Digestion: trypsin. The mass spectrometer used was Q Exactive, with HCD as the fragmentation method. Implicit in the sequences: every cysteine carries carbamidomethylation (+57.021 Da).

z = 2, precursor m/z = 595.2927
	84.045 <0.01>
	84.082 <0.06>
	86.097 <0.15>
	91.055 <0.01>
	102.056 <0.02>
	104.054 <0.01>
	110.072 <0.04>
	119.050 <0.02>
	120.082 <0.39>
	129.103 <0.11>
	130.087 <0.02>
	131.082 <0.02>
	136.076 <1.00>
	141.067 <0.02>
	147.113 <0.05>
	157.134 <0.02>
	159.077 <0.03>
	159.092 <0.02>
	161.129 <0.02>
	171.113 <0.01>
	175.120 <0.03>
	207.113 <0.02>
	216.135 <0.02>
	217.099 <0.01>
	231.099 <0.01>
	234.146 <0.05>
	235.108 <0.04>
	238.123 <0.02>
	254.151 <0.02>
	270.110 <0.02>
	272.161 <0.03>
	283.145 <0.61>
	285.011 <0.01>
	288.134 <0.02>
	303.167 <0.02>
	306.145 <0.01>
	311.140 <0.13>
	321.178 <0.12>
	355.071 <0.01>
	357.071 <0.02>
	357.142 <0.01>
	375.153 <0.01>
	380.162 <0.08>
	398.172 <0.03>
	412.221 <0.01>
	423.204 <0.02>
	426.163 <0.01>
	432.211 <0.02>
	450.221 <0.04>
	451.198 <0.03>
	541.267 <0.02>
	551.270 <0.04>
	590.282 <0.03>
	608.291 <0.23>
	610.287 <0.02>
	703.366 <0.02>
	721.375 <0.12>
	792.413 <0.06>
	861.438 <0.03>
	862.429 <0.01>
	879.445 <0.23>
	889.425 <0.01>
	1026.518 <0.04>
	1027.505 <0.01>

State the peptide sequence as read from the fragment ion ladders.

Taking the precursor at m/z 595.2927 with its charge of 2+, we get a neutral mass of 1188.571 Da.

Series: y; read from: C-terminus; start: water plus a proton (19.018):
y1 147.113: +128.095 = K
y2 234.146: +87.033 = S
y3 321.178: +87.032 = S
y4 450.221: +129.043 = E
y5 551.270: +101.049 = T
y6 608.291: +57.021 = G
y7 721.375: +113.084 = L/I
y8 792.413: +71.038 = A
y9 879.445: +87.032 = S
y10 1026.518: +147.073 = F
What is left from the last y ion to MH+: 163.06 = Y

b-ion series, N-terminus onward, starting at 1.007 (a proton):
b2 311.140: +310.133 = a gap that may be F + Y (this step gives no order)
b3 398.172: +87.032 = S

The matching sequence is YFSAIGTESSK, which has a calculated mass of 1188.566 Da. Telling L from I takes more than these masses.

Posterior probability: 99%
Peak annotations:
mz,ion
136.076,immonium Y
283.145,a2
120.082,immonium F
608.291,y6
879.445,y9
86.097,immonium L/I
311.140,b2
321.178,y3
721.375,y7
129.103,y1-H2O
380.162,b3-H2O
84.082,immonium K-NH3
792.413,y8
147.113,y1
234.146,y2
235.108,FS internal
450.221,y4
551.270,y5
1026.518,y10
861.438,y9-H2O
590.282,y6-H2O
272.161,SAI internal
451.198,b4-H2O
398.172,b3
159.077,SA internal
254.151,SAI-H2O internal
131.082,SA-CO internal
288.134,FSA-H2O internal
432.211,y4-H2O
130.087,y1-NH3
207.113,FS-CO internal
102.056,immonium E
216.135,y2-H2O
703.366,y7-H2O
303.167,y3-H2O
141.067,SA-H2O internal
375.153,GTES internal
231.099,TE internal
306.145,FSA internal
84.045,immonium E-H2O
217.099,FS-H2O internal
171.113,IG internal